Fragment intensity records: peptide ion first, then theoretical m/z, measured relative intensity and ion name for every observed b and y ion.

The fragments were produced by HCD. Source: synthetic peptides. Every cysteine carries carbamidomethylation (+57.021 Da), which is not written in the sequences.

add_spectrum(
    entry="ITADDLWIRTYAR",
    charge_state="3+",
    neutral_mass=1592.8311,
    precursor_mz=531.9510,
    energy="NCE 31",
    mz_values=[175.12, 215.14, 483.27, 510.27, 539.81, 597.32, 654.84, 690.36, 740.88],
    intensity_values=[50, 130, 30, 10, 210, 220, 170, 1000, 910],
    assignment=["y1", "b2", "y7^2", "y4", "y8^2", "y9^2", "y10^2", "y11^2", "y12^2"]
)

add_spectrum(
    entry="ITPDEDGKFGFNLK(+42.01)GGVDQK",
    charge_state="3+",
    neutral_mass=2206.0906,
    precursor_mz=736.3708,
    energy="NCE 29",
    mz_values=[147.11, 215.14, 275.17, 387.21, 390.20, 443.75, 489.27, 546.29, 603.31, 676.35, 740.40, 768.91, 773.42, 826.43, 859.92, 886.50, 890.95, 948.46, 996.99, 1000.54, 1047.51, 1147.61, 1204.63, 1351.70, 1536.82, 1718.84],
    intensity_values=[88, 353, 309, 59, 103, 59, 29, 88, 617, 29, 44, 250, 323, 176, 176, 118, 279, 500, 1000, 103, 44, 44, 147, 132, 15, 59],
    assignment=["y1", "b2", "y2", "y7^2", "y3", "y8^2", "y4", "y5", "y6", "y12^2", "y13^2", "y14^2", "y7", "y15^2", "b16^2", "y8", "y16^2", "y17^2", "y18^2", "y9", "y19^2", "y10", "y11", "y12", "y14", "b16"]
)

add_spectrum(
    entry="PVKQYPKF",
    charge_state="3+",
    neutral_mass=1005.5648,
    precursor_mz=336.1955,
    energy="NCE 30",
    mz_values=[166.09, 196.12, 197.13, 277.65, 294.18, 308.68, 325.22, 391.23, 405.73, 421.25, 453.28, 455.26, 554.30, 616.35, 682.36, 810.45],
    intensity_values=[650, 140, 320, 30, 530, 80, 210, 1000, 110, 40, 240, 70, 200, 70, 60, 80],
    assignment=["y1", "y3^2", "b2", "y4^2", "y2", "b5^2", "b3", "y3", "y6^2", "b7^2", "b4", "y7^2", "y4", "b5", "y5", "y6"]
)

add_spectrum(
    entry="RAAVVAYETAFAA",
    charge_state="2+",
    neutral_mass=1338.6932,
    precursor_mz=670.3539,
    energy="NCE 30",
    mz_values=[161.09, 284.68, 308.16, 366.21, 398.25, 430.73, 480.25, 481.26, 497.32, 516.78, 568.36, 590.31, 731.42, 860.46, 961.51, 1032.55, 1179.62],
    intensity_values=[200, 24, 129, 153, 59, 271, 35, 435, 177, 82, 400, 35, 318, 306, 165, 1000, 224],
    assignment=["y2", "b6^2", "y3", "b7^2", "b4", "b8^2", "y5", "b9^2", "b5", "b10^2", "b6", "b11^2", "b7", "b8", "b9", "b10", "b11"]
)